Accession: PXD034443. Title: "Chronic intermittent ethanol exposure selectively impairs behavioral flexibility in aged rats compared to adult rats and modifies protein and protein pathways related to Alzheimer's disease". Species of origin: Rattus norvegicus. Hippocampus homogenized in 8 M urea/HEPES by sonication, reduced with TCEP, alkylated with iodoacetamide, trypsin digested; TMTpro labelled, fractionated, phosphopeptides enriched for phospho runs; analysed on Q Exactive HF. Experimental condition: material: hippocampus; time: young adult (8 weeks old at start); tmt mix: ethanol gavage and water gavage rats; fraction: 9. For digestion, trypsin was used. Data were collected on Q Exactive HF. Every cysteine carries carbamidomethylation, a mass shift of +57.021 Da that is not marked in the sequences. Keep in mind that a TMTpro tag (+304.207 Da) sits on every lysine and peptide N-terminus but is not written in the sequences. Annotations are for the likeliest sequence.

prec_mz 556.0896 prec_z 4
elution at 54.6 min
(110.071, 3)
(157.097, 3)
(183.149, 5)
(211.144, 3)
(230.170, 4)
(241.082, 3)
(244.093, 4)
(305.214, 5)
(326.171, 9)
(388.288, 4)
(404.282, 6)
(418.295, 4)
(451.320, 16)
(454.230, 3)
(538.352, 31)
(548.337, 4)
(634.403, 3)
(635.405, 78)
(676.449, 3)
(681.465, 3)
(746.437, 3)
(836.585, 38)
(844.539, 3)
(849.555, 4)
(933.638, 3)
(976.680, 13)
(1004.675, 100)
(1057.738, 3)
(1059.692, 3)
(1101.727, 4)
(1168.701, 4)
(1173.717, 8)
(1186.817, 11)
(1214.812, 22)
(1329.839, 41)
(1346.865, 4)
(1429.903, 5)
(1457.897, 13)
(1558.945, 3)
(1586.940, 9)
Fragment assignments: 451.32 y1+ +K | 538.35 y2+ +S | 635.41 y3+ +P | 404.28 b1+ +V | 836.59 b2+ +K | 933.64 b3+ +P | 1004.68 b4+ +A | 1101.73 b5+ +P | 1214.81 b6+ +I | 1329.84 b7+ +D | 1457.90 b8+ +Q | 1586.94 b9+ +E | 746.44 y4-H2O+ | 976.68 a4+ | 1186.82 a6+ | 1429.90 a8+ | 1558.95 a9+ | 183.15 internal-PI-CO | 211.14 internal-PI | 244.09 internal-DQ | 326.17 internal-PID | 454.23 internal-PIDQ | 305.21 whole tag
Candidate: VKPAPIDQEPSK, 99%
Mods: only the fixed ones
Chemical formula: C82[13C]21H172N18[15N]6O28
Calculated mass: 2220.3300 Da
Mass error: -0.3 ppm
From protein: Serine--tRNA ligase, cytoplasmic (Sars1, Q6P799)
Location: 471-482
Species: Rattus norvegicus
Cleavage: one end was not made by the enzyme
Stretches of unproven order: none